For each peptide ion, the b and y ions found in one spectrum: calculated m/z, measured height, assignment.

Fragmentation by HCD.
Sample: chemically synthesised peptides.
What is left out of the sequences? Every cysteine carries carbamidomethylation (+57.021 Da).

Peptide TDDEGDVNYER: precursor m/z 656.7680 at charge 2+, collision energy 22
175.119	13	y1
217.082	52	b2
304.162	18	y2
332.109	38	b3
461.151	33	b4
467.225	19	y3
518.173	5	b5
548.731	21	y9++
581.268	61	y4
606.244	6	y10++
633.200	19	b6
680.336	37	y5
732.268	13	b7
795.363	26	y6
846.311	6	b8
852.385	100	y7
981.427	33	y8
1009.375	5	b9
1096.454	65	y9
1211.481	8	y10

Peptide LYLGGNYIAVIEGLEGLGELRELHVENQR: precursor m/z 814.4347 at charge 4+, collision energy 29
175.119	8	y1
277.155	100	b2
303.178	9	y2
342.177	3	y8+++
390.239	9	b3
448.241	3	y7++
618.325	12	b6
631.338	4	y16+++
647.355	4	y10++
650.345	3	y17+++
693.359	11	y18+++
711.876	3	y11++
731.054	7	y19+++
740.387	16	y12++
764.077	8	y20+++
781.388	11	b7
782.390	9	y6
787.756	16	y21+++
796.929	9	y13++
825.440	52	y14++
825.450	52	y22+++
889.961	22	y15++
894.472	7	b8
895.474	8	y7
946.503	11	y16++
955.833	12	y26+++
965.509	8	b9
975.014	43	y17++
993.528	27	y27+++
1039.535	38	y18++
1064.578	7	b10
1096.077	43	y19++
1145.611	34	y20++
1181.130	49	y21++
1237.672	24	y22++

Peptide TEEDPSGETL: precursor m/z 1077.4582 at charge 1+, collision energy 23
603.298	100	y6
659.252	11	b6
716.273	14	b7
718.325	22	y7
845.316	87	b8
847.368	14	y8
946.364	52	b9

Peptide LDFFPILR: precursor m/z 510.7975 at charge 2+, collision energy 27
229.118	28	b2
376.187	19	b3
498.340	100	y4
523.255	10	b4
645.408	34	y5
792.477	53	y6
907.504	32	y7

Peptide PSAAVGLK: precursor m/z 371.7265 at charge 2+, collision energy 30
147.113	24	y1
185.092	15	b2
244.166	2	y5++
256.129	7	b3
260.197	9	y2
317.218	29	y3
327.166	9	b4
416.287	17	y4
426.235	2	b5
483.256	5	b6
487.324	14	y5
558.361	36	y6
596.340	1	b7
645.393	100	y7